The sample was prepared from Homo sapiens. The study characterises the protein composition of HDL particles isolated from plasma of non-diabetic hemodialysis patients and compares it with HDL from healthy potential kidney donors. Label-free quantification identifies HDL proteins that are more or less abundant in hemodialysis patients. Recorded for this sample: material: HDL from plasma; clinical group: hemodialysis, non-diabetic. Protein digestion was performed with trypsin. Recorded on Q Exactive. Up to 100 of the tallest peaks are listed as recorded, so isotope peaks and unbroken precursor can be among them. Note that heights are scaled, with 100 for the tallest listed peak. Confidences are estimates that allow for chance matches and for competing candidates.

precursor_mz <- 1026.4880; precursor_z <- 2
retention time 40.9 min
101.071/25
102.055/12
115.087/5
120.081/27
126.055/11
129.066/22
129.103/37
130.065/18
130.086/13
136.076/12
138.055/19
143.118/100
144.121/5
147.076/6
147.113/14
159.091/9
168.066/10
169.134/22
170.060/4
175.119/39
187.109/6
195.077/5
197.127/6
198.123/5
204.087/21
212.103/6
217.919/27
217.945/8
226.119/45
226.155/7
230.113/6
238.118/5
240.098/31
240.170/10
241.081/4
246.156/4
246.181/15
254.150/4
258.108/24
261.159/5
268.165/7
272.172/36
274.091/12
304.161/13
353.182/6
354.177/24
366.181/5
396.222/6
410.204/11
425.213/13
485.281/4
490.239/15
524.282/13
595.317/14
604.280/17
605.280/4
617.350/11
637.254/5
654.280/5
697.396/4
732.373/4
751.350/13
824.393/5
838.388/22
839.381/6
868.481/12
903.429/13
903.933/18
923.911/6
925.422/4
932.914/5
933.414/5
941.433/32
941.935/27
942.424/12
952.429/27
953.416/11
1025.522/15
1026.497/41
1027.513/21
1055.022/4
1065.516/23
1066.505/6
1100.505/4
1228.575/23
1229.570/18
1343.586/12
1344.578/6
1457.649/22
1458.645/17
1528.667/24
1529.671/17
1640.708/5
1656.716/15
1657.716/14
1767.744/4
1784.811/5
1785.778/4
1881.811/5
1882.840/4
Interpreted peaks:
- y1, 175.12
- y2, 304.16
- y3, 490.24
- y4, 604.28
- y5, 751.35
- y6, 838.39
- y7, 952.43
- y8, 1065.52
- y9, 1228.58
- y10, 1343.59
- y11, 1457.65
- y12, 1528.67
- y13, 1656.72
- y14, 1784.81
- y15(2+), 941.43
- b2, 268.17
- b3, 396.22
- b4, 524.28
- b5, 595.32
- b7, 824.39
- y14-NH3, 1767.74
- y15-NH3(2+), 932.91
- a1, 143.12
- a2, 240.17
- int(PQ-CO), 198.12
- int(PQ), 226.12
- int(PQQ), 354.18
- int(PQQA), 425.21
- int(PQQAND), 654.28
- immonium Q, 101.07
- immonium E, 102.06
- immonium F, 120.08
- immonium Y, 136.08
- immonium W, 159.09
- a1+i, 144.12
- y4+i, 605.28
- y15-NH3(2+)+i, 933.41
- y15(2+)+i, 941.94
- y9+i, 1229.57
- y10+i, 1344.58
- y11+i, 1458.65
- y12+i, 1529.67
- y13+i, 1657.72
Peptide candidates:
1. (cam)-LPQQANDYLNSFNWER (90%)
Precursor mass error: +5.7 ppm
Backbone bonds with an ion: 15 of 15
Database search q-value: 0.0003
Taxon: Homo sapiens